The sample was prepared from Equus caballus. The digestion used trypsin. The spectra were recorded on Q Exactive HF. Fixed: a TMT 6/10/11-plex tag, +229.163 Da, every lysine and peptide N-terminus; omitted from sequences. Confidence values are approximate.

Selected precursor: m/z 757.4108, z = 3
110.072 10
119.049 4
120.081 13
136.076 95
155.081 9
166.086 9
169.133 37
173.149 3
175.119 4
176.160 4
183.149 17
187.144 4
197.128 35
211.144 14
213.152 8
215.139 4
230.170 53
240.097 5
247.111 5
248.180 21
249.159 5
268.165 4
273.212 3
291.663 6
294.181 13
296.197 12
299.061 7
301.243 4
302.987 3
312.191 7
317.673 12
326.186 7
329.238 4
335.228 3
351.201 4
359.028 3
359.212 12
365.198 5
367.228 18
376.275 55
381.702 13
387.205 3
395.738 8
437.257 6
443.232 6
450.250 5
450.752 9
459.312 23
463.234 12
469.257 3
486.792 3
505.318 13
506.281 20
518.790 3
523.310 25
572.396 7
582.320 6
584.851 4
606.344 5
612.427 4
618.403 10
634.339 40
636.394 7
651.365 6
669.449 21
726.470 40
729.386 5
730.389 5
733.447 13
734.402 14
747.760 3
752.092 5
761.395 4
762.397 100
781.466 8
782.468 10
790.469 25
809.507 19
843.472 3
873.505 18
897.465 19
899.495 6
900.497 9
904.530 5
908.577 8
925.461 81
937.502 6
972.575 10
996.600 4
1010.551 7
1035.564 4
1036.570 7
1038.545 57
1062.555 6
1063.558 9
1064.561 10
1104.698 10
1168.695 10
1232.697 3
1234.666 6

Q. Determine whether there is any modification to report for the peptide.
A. Yes: oxidation on M10 and oxidation on M14.

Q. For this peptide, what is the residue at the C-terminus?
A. Lysine, symbol K.

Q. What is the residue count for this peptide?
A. 15 residues in total.

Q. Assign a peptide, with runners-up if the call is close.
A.
* EFQQYLPVVM[Oxidation]GPLM[Oxidation]K - confident

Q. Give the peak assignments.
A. 376.28 -> y1, 523.31 -> y2, 636.39 -> y3, 733.45 -> y4, 367.23 -> y4²⁺, 790.47 -> y5, 395.74 -> y5²⁺, 937.50 -> y6, 469.26 -> y6²⁺, 1036.57 -> y7, 518.79 -> y7²⁺, 1232.70 -> y9, 359.21 -> b1, 506.28 -> b2, 634.34 -> b3, 762.40 -> b4, 925.46 -> b5, 1038.55 -> b6, 1234.67 -> b8, 459.31 -> y2-CH4SO, 572.40 -> y3-CH4SO, 669.45 -> y4-CH4SO, 335.23 -> y4-CH4SO²⁺, 726.47 -> y5-CH4SO, 873.51 -> y6-CH4SO, 437.26 -> y6-CH4SO²⁺, 972.58 -> y7-CH4SO, 486.79 -> y7-CH4SO²⁺, 1168.70 -> y9-CH4SO, 606.34 -> a3, 734.40 -> a4, 897.47 -> a5, 1010.55 -> a6, 155.08 -> int(GP), 169.13 -> int(PV-CO), 183.15 -> int(LP-CO), 197.13 -> int(PV), 211.14 -> int(LP), 247.11 -> int(VM[Oxidation]), 268.17 -> int(GPL), 296.20 -> int(PVV), 443.23 -> int(PVVM[Oxidation]), 120.08 -> F immonium, 136.08 -> Y immonium, 230.17 -> cleaved tag
Further peaks fit a co-eluting peptide: HSQFIGYPITLYLEK, charge 3, m/z 756.43; its peaks: 505.32 -> y2, 582.32 -> b3, 618.40 -> y3, 729.39 -> b4, 781.47 -> y4, 899.50 -> b6, 1062.56 -> b7